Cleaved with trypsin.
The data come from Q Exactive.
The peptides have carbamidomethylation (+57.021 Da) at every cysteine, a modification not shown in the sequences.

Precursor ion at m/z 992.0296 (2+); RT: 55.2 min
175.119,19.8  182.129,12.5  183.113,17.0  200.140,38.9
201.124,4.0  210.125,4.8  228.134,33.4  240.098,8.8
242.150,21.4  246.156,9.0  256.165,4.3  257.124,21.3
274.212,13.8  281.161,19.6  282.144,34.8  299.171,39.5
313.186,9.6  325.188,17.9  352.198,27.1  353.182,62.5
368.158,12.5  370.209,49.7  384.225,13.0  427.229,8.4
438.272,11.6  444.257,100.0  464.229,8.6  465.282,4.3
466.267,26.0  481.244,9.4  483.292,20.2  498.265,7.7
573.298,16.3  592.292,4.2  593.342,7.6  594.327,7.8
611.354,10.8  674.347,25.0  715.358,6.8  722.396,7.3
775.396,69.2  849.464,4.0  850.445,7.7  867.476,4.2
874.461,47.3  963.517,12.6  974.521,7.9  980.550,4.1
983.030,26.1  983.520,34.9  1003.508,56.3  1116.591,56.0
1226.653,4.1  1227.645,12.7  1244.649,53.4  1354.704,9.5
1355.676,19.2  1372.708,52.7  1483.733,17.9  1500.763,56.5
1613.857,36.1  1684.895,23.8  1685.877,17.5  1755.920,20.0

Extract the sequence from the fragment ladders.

Neutral mass 1982.045 Da (precursor m/z 992.0296, 2+).

y series, read from the C-terminus, starting from water plus a proton (19.018):
y1 175.119: +156.101 = R
y2 246.156: +71.037 = A
y4 444.257: +198.101 = a mass that would fit P + T
y5 573.298: +129.041 = E
y6 674.347: +101.049 = T
y7 775.396: +101.049 = T
y8 874.461: +99.065 = V
y9 1003.508: +129.047 = E
y10 1116.591: +113.083 = L/I
y11 1244.649: +128.058 = Q
y12 1372.708: +128.059 = Q
y13 1500.763: +128.055 = Q
y14 1613.857: +113.094 = L/I
y15 1684.895: +71.038 = A
y16 1755.920: +71.025 = A
MH+ - last y ion: 227.13 = a mass that would fit A + R, or L/I + N, or Q + V

b series, read from the N-terminus, starting from a proton (1.007):
b2 228.134: +227.127 = a mass that would fit A + R, or L/I + N, or Q + V
b3 299.171: +71.037 = A
b4 370.209: +71.038 = A
b5 483.292: +113.083 = L/I
b6 611.354: +128.062 = Q
b8 867.476: +256.122 = a mass that would fit Q + Q
b9 980.550: +113.074 = L/I

Partial sequence: <gap 227.127>AALQQQLEVTTE<gap 198.101>AR. Mass does not tell L from I, so L stands for either.

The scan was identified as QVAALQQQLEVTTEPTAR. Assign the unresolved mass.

227.127: QV, 227.127 by calculation
198.101: PT, 198.100 by calculation
Calculated mass 1982.043 Da; observed 1982.045 Da.

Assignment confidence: 99%
Explained peaks: 444.26 [y4], 775.40 [y7], 353.18 [b4-NH3], 1500.76 [y13], 1003.51 [y9], 1116.59 [y10], 1244.65 [y11], 1372.71 [y12], 370.21 [b4], 874.46 [y8], 299.17 [b3], 200.14 [a2], 1613.86 [y14], 983.52 [parent-NH3++], 282.14 [b3-NH3], 228.13 [b2], 352.20 [b4-H2O], 983.03 [parent-H2O++], 466.27 [b5-NH3], 674.35 [y6], 1684.90 [y15], 242.15 [internal-LQ], 257.12 [internal-QQ], 483.29 [b5], 1755.92 [y16], 175.12 [y1], 281.16 [b3-H2O], 1355.68 [y12-NH3], 1483.73 [y13-NH3], 183.11 [internal-VT-H2O], 573.30 [y5], 384.23 [internal-AALQ], 963.52 [b9-NH3], 611.35 [b6], 313.19 [internal-ALQ], 1354.70 [y12-H2O], 246.16 [y2], 427.23 [y4-NH3], 594.33 [b6-NH3], 850.45 [b8-NH3], 498.27 [internal-LQQQ], 593.34 [b6-H2O], 210.13 [b2-H2O], 256.17 [internal-AAL], 465.28 [b5-H2O], 867.48 [b8], 980.55 [b9], 201.12 [internal-VT], 849.46 [b8-H2O]